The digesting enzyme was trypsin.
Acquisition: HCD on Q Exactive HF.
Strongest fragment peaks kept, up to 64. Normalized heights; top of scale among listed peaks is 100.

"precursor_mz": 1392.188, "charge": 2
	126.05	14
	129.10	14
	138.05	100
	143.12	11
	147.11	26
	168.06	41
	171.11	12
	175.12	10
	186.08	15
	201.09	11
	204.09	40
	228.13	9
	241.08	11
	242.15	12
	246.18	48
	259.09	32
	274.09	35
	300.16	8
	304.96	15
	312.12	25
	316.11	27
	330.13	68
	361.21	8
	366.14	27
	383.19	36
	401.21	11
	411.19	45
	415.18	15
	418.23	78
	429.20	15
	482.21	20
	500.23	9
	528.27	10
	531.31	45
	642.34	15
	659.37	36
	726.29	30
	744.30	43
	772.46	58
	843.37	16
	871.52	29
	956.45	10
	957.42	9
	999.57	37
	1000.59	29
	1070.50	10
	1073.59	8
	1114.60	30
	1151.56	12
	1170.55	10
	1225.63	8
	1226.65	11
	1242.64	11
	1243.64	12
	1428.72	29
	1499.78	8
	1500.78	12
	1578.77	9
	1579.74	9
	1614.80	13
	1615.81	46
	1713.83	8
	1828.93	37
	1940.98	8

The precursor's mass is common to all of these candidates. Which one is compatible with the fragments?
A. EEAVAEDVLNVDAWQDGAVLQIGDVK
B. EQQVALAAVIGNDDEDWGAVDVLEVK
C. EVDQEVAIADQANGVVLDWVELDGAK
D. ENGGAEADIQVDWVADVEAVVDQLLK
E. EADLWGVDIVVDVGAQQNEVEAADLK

Candidate A. Series b and y, matched ions: 22 for A, 2 for B, 3 for C, 1 for D and 4 for E.

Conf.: 99%
Peaks accounted for: 418.23 = y4 | 330.13 = b3 | 772.46 = y7 | 246.18 = y2 | 531.31 = y5 | 411.19 = b4-H2O | 744.30 = b7 | 999.57 = y10 | 659.37 = y6 | 259.09 = b2 | 1114.60 = y11 | 726.29 = b7-H2O | 1428.72 = y13 | 871.52 = y8 | 316.11 = int. AED | 147.11 = y1 | 312.12 = b3-H2O | 482.21 = b5-H2O | 843.37 = b8 | 429.20 = b4 | 415.18 = int. VAED | 642.34 = y6-NH3 | 129.10 = y1-H2O | 1614.80 = y15 | 171.11 = int. AV | 1243.64 = y12 M+1 | 242.15 = int. LQ | 1500.78 = y14 M+1 | 1151.56 = b11-H2O | 143.12 = int. AV-CO | 1242.64 = y12 | 401.21 = y4-NH3 | 201.09 = int. EA | 241.08 = b2-H2O | 956.45 = b9 | 1070.50 = b10 | 228.13 = int. LN | 500.23 = b5 | 300.16 = int. EAV | 1225.63 = y12-NH3 | 1940.98 = y18 | 361.21 = y3 | 1499.78 = y14